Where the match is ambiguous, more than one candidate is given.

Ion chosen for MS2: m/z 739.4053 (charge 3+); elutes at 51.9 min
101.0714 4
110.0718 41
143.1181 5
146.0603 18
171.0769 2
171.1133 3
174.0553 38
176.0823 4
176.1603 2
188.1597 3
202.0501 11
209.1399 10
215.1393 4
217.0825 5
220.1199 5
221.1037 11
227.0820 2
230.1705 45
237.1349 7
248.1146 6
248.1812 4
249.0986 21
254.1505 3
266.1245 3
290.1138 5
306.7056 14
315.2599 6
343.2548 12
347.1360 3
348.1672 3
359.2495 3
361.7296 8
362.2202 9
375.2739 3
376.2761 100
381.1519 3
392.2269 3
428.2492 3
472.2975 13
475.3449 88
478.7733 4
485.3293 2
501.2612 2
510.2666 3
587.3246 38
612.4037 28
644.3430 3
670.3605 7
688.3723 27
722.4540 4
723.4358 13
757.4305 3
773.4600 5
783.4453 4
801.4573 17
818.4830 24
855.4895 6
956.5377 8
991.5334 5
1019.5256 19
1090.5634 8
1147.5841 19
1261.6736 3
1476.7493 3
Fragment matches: 376.2761 y1 | 475.3449 y2 | 612.4037 y3 | 306.7056 y3^2+ | 855.4895 y5 | 428.2492 y5^2+ | 956.5377 y6 | 478.7733 y6^2+ | 343.2548 b1 | 472.2975 b2 | 587.3246 b3 | 688.3723 b4 | 801.4573 b5 | 1019.5256 b6 | 1090.5634 b7 | 1147.5841 b8 | 1476.7493 b11 | 359.2495 y1-NH3 | 722.4540 y4-H2O | 723.4358 y4-NH3 | 362.2202 y4-NH3^2+ | 670.3605 b4-H2O | 783.4453 b5-H2O | 315.2599 a1 | 773.4600 a5 | 991.5334 a6 | 143.1181 int(GL-CO) | 171.1133 int(GL) | 209.1399 int(HV-CO) | 215.1393 int(TL) | 217.0825 int(DT) | 237.1349 int(HV) | 266.1245 int(QH) | 290.1138 int(W[Dioxidation]A) | 347.1360 int(W[Dioxidation]AG) | 381.1519 int(DQH) | 101.0714 imm Q | 110.0718 imm H | 230.1705 tag ion
Proposed peptide: [TMT6plex]-LEDTLW[Dioxidation]AGLTDQHVK[TMT6plex]
Chance of being right: 0.90
Mods: a TMT 6/10/11-plex tag on the N-terminus, dioxidation on W6 and a TMT 6/10/11-plex tag on K15 | Elemental formula: C93[13C]8H160N22[15N]2O31 | Monoisotopic mass: 2215.1890 Da | Precursor mass error: +2.3 ppm | Backbone bonds with an ion: 14 of 14 | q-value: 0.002 | Source protein: 3-ketoacyl-CoA thiolase, mitochondrial (Acaa2, Q8BWT1) | Protein positions: 144-158 | Observed mass: 2215.194 Da

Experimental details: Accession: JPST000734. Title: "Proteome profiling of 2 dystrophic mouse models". Species: Mus musculus. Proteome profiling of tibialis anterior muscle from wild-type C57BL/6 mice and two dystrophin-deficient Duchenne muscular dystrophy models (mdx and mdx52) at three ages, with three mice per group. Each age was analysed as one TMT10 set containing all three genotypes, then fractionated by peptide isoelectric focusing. Conditions of this sample: strain: C57BL/6 background; material: tibialis anterior muscle; health: mixed: healthy and Duchenne muscular dystrophy models; time: 16 weeks of age; multiplexed genotypes: wild type, mdx, mdx52 (3 mice each); fraction: IEF fraction 46. Digestion was done with trypsin. MS instrument: Q Exactive | fragmentation: HCD.